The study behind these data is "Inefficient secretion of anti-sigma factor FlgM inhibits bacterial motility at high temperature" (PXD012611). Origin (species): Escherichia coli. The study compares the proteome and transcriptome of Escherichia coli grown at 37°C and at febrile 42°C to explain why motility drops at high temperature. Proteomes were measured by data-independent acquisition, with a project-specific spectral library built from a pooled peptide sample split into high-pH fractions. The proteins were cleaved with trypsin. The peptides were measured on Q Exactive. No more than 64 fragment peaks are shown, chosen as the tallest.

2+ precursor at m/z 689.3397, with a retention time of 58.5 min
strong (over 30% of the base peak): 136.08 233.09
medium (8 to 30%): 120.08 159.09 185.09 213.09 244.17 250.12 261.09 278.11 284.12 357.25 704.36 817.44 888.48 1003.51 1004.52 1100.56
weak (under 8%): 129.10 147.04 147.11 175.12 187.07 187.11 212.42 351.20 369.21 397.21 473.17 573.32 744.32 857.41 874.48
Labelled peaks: y1 +K = 147.11 | y2 +P = 244.17 | y3 +L = 357.25 | y5 +TD = 573.32 | y6 +M = 704.36 | y8 +AL = 888.48 | y9 +D = 1003.51 | y10 +P = 1100.56 | b2 +YN = 278.11 | y1-H2O = 129.10 | b2-NH3 = 261.09 | b4-NH3 = 473.17 | a2 = 250.12 | int. PD-CO = 185.09 | int. DA = 187.07 | int. PD = 213.09 | int. PDA = 284.12 | int. PDAL = 397.21 | immonium Y = 136.08
What it could be:
1) YNPDALMTDLPK	0.99
Elemental formula: C61H96N14O20S
Monoisotopic mass: 1376.6646 Da
Mass error: +0.2 ppm
Cleavages seen: 8 of 11
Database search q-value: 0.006
Protein match: ATP-dependent RNA helicase RhlB (rhlB, Q8XAT4)
Position in protein: 384-395
Organism: Escherichia coli
Measured neutral mass: 1376.665 Da
Residues whose order the peaks leave open: Y1-N2, A5-L6, T8-D9